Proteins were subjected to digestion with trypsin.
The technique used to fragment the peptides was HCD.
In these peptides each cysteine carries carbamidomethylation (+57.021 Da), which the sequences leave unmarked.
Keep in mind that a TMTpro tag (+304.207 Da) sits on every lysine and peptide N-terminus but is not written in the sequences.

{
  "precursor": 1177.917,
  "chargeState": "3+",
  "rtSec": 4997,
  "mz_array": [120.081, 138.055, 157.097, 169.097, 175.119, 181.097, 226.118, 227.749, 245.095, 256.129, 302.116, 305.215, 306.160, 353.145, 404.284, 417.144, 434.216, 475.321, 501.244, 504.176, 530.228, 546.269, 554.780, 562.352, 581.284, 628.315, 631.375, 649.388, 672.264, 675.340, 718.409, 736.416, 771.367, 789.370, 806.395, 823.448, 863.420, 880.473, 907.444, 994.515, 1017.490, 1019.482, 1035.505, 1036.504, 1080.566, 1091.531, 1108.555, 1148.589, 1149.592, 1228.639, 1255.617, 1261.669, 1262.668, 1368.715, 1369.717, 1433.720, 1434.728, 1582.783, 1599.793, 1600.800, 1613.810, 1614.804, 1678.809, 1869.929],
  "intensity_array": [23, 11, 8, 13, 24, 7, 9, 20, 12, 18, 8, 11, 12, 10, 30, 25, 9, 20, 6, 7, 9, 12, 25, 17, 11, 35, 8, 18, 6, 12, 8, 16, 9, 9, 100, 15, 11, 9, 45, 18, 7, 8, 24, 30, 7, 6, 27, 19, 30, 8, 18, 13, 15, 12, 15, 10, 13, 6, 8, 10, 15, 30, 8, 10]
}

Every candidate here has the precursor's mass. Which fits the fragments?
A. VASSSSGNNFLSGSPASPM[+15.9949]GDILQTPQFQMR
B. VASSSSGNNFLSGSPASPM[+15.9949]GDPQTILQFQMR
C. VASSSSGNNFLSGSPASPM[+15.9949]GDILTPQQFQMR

Candidate A. Matched fragment ions of the b and y series: 22 for A, 18 for B and 20 for C.

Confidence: 0.90
Ions assigned: 806.395 y6, 907.444 y7, 1036.504 y8 iso1, 404.284 b1, 1614.804 y14-CH4SO iso1, 1108.555 b9, 417.144 internal PM[+15.9949]GD, 1035.505 y8, 175.119 y1, 120.081 Imm-F, 475.321 b2, 1148.589 y9, 994.515 b8, 256.129 internal SPA, 1255.617 b10, 649.388 b4, 562.352 b3, 736.416 b5, 1613.810 y14-CH4SO, 1369.717 b11 iso1, 1262.668 y10 iso1, 823.448 b6, 1261.669 y10, 1434.728 y12 iso1, 169.097 internal PA, 1368.715 b11, 306.160 y2, 245.095 internal PM[+15.9949], 581.284 y4, 305.215 cleaved tag, 1600.800 b14 iso1, 1433.720 y12, 226.118 internal PQ, 789.370 y6-NH3, 530.228 internal PM[+15.9949]GDI, 434.216 y3, 880.473 b7, 1599.793 b14, 302.116 internal PM[+15.9949]G, 631.375 b4-H2O, 718.409 b5-H2O, 1080.566 a9, 1017.490 y8-H2O, 501.244 internal PQFQ, 1582.783 b14-NH3, 1091.531 b9-NH3